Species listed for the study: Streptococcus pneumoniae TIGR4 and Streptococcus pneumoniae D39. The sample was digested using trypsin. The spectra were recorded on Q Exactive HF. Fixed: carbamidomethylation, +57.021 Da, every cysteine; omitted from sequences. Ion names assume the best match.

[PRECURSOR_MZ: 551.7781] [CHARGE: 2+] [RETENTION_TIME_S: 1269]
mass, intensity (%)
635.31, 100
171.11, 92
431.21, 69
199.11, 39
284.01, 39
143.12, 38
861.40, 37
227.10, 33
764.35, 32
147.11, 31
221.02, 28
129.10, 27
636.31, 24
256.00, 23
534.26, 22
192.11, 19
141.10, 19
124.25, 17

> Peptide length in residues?
It contains 11 residues.

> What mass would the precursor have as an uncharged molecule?
Taking the proton mass 1.00728 off the m/z and then multiplying by 2 gives 1101.542 Da.

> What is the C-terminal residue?
R (arginine).

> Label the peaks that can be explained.
- y6, 635.31
- b2, 171.11
- y8++, 431.21
- internal-PE-CO, 199.11
- a2, 143.12
- y8, 861.40
- internal-PE, 227.10
- y5, 534.26

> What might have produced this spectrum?
VAAPETGSTNR
Assignment confidence: 99%

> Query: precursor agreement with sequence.
The m/z calculates to 551.7780, so the error is +0.2 ppm.